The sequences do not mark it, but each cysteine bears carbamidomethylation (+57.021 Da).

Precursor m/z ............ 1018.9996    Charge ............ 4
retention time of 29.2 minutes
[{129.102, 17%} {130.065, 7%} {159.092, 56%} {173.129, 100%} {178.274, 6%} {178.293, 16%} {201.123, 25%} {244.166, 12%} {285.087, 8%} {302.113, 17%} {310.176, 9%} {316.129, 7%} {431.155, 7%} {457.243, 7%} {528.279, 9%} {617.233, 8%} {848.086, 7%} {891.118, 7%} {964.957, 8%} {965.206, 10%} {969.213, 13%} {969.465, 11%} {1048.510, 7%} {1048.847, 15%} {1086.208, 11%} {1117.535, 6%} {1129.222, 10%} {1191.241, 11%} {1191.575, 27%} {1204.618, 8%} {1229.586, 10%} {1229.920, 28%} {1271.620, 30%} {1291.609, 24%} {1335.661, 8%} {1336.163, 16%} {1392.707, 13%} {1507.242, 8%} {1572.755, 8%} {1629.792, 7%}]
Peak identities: 173.13 [a2]; 159.09 [Imm-W]; 1271.62 [y20 2+]; 1229.92 [y29 3+ M+1]; 1191.58 [y28 3+ M+1]; 201.12 [b2]; 1291.61 [y30 3+]; 302.11 [int(WD)]; 129.10 [y1-H2O]; 1336.16 [y21 2+ M+1]; 1048.85 [y25 3+ M+1]; 1191.24 [y28 3+]; 1086.21 [y26 3+]; 1129.22 [y27 3+]; 1229.59 [y29 3+]; 528.28 [y4]; 310.18 [y2]; 1335.66 [y21 2+]; 617.23 [int(WDWE)]; 457.24 [y3]; 1048.51 [y25 3+]; 316.13 [int(WE)]; 431.16 [int(DWE)]; 848.09 [y20 3+]
Peptide matches:
1. TVWDWELMNDIKPIWQRPSKEVEEDEYKAFYK (high)
Modified residues: none
Elemental formula: C189H274N44O55S
Precursor error: -0.6 ppm
Protein match: Endoplasmin (Hsp90b1, P08113)
Position in protein: 329-360
Observed mass: 4071.969 Da

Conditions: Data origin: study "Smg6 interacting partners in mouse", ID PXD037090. Derived from Mus musculus. Recorded for this sample: material: chromatoid body from testis; genotype: control (Smg6 floxed, Ngn3-Cre negative); extract: DDX4 immunoprecipitation (chromatoid body isolation). The protease here was trypsin. Fragmentation: HCD; instrument: LTQ Orbitrap Elite.